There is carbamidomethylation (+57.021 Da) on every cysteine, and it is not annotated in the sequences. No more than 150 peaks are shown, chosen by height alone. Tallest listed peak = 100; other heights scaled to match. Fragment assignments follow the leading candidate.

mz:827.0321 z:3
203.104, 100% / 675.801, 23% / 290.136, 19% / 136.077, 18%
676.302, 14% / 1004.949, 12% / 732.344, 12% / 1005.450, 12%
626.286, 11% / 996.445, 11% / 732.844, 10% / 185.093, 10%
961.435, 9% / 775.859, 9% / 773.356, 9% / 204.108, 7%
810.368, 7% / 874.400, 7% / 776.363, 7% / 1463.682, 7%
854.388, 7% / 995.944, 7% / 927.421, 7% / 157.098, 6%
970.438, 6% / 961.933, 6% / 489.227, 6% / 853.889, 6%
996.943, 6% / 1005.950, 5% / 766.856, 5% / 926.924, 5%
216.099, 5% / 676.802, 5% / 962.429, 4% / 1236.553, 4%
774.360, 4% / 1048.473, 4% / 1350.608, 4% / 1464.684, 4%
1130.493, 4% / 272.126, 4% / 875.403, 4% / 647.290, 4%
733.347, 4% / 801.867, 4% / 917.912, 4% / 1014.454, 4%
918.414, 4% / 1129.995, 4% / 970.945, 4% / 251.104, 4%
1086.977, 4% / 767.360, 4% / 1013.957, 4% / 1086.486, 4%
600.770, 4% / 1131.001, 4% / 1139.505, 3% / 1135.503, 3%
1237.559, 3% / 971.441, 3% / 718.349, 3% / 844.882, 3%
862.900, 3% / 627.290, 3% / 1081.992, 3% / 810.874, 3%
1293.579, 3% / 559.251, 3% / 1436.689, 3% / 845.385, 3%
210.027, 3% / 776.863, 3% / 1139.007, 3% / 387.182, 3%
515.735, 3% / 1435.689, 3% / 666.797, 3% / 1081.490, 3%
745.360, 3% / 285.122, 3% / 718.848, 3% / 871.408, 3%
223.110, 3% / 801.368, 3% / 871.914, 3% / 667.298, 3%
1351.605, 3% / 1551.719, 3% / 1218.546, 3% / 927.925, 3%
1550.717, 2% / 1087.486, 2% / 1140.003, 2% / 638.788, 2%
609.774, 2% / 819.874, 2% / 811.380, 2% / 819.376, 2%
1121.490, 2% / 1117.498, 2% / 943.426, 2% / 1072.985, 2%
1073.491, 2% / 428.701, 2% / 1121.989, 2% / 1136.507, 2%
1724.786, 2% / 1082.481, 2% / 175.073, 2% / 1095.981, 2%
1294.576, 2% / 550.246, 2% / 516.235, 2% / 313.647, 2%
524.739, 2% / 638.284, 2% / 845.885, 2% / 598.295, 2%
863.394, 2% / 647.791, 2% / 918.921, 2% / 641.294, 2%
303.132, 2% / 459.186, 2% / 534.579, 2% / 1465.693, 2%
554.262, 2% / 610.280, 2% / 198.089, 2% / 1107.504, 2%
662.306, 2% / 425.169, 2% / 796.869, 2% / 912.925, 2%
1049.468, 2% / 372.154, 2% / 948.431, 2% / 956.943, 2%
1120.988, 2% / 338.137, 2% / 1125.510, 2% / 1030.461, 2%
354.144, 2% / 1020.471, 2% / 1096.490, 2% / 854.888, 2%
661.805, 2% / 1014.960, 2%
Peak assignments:
y2 +PS: 203.104
y3 +S: 290.136
y20²⁺: 995.944
b4: 489.227
b5 +H: 626.286
b5²⁺: 313.647
b6 +F: 773.356
b6²⁺: 387.182
b7 +T: 874.400
b8 +S: 961.435
b9 +S: 1048.473
b9²⁺: 524.739
b10 +S: 1135.503
b11 +T: 1236.553
b12 +G: 1293.579
b12²⁺: 647.290
b13 +G: 1350.608
b13²⁺: 675.801
b14 +L: 1463.682
b14²⁺: 732.344
b15 +S: 1550.717
b15²⁺: 775.859
b16²⁺ +S: 819.376
b17 +S: 1724.786
b17²⁺: 862.900
b18²⁺ +Q: 926.924
b19²⁺ +S: 970.438
b20²⁺ +S: 1013.957
b22²⁺ +YS: 1139.007
y2-H2O: 185.093
y3-H2O: 272.126
b7-H2O²⁺: 428.701
b8-H2O: 943.426
b9-H2O: 1030.461
b9-H2O²⁺: 515.735
b10-H2O: 1117.498
b10-H2O²⁺: 559.251
b11-H2O: 1218.546
b11-H2O²⁺: 609.774
b12-H2O²⁺: 638.284
b13-H2O²⁺: 666.797
b15-H2O²⁺: 766.856
b16-H2O²⁺: 810.368
b17-H2O²⁺: 853.889
b18-H2O²⁺: 917.912
b20-H2O²⁺: 1004.949
b21-H2O²⁺: 1086.486
b22-H2O²⁺: 1129.995
a5: 598.295
a6: 745.360
a9: 1020.471
a10: 1107.504
a14: 1435.689
internal SS: 175.073
internal SQ-H2O: 198.089
internal SQ: 216.099
internal SY-CO: 223.110
internal SY: 251.104
internal SSQ-H2O: 285.122
internal SSQ: 303.132
internal SSY: 338.137
internal SSYS: 425.169
Y immonium: 136.077
y2 iso1: 204.108
b9-H2O²⁺ iso1: 516.235
b11-H2O²⁺ iso1: 610.280
b5 iso1: 627.290
b12-H2O²⁺ iso1: 638.788
b12²⁺ iso1: 647.791
b13-H2O²⁺ iso1: 667.298
b13²⁺ iso1: 676.302
b13²⁺ iso2: 676.802
b14²⁺ iso1: 732.844
b14²⁺ iso2: 733.347
b15-H2O²⁺ iso1: 767.360
b6 iso1: 774.360
b15²⁺ iso1: 776.363
b15²⁺ iso2: 776.863
b16-H2O²⁺ iso1: 810.874
b16-H2O²⁺ iso2: 811.380
b16²⁺ iso1: 819.874
b17-H2O²⁺ iso1: 854.388
b17-H2O²⁺ iso2: 854.888
b17²⁺ iso1: 863.394
b7 iso1: 875.403
b18-H2O²⁺ iso1: 918.414
b18-H2O²⁺ iso2: 918.921
b18²⁺ iso1: 927.421
b18²⁺ iso2: 927.925
b19²⁺ iso1: 970.945
b19²⁺ iso2: 971.441
y20²⁺ iso1: 996.445
y20²⁺ iso2: 996.943
b20-H2O²⁺ iso1: 1005.450
b20-H2O²⁺ iso2: 1005.950
b20²⁺ iso1: 1014.454
b20²⁺ iso2: 1014.960
b9 iso1: 1049.468
b22-H2O²⁺ iso1: 1130.493
b22-H2O²⁺ iso2: 1131.001
b10 iso1: 1136.507
b22²⁺ iso1: 1139.505
b22²⁺ iso2: 1140.003
b11 iso1: 1237.559
b12 iso1: 1294.576
b13 iso1: 1351.605
a14 iso1: 1436.689
b14 iso1: 1464.684
b14 iso2: 1465.693
b15 iso1: 1551.719
Interpretation: RSNMHFTSSSTGGLSSSQSSYSPS
Confidence: confident, 99%
PTMs: none
Formula: C100H155N31O41S
Intensity explained: 85%
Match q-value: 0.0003
Measured neutral mass: 2478.074 Da
Specificity: one end was not made by the enzyme
Order not fixed by the main ion series: R1-M4, P23-S24

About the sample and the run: Digestion protease: trypsin. MS instrument: Orbitrap Exploris 480 | fragmentation: HCD.